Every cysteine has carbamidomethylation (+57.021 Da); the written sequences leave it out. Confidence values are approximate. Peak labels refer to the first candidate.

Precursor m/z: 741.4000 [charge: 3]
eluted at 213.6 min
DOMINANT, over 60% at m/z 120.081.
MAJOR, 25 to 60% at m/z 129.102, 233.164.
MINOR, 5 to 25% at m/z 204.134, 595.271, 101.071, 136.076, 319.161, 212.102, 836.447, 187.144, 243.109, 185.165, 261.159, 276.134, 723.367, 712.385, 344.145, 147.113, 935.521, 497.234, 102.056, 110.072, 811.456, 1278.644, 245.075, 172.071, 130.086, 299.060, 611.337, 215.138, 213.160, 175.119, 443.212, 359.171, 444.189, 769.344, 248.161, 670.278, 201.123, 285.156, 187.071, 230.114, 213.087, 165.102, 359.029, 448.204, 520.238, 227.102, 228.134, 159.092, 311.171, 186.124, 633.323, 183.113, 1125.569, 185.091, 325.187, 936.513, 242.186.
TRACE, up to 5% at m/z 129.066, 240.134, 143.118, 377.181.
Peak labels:
y1+ +K: 147.113
y2+ +G: 204.134
y3+ +N(deam): 319.161
y4+ +E: 448.204
y5+ +F: 595.271
y6+ +K: 723.367
y7+ +L: 836.447
y8+ +V: 935.521
y11+ +DEV: 1278.644
b2+ +IF: 261.159
y1-H2O+: 129.102
y1-NH3+: 130.086
y2-H2O+: 186.124
a2+: 233.164
int(GAV): 228.134
int(NGA): 243.109
int(LNG): 285.156
int(VDE): 344.145
int(FQT-H2O): 359.171
int(FQT): 377.181
int(VDEV): 443.212
int(KFEN(deam)): 520.238
immonium Q: 101.071
immonium E: 102.056
immonium F: 120.081
Match: IFQTLNGAVDEVVLKFEN(deam)GK
Posterior probability: 0.90
Modified residues: deamidation on N18
Formula: C101H160N24O32
Mass error: +6.8 ppm
Cleavages seen: 10 of 19
Order not shown by the fragments: I1-F2, Q3-V9, D10-V12

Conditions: Organism of origin: Homo sapiens. Conditions of this sample: material: primary fibroblasts; treatment: interleukin 1-beta; extract: cytoplasmic fraction; method: Q Exactive, data-dependent, label-free. Proteolysis: trypsin. MS/MS fragmentation: HCD.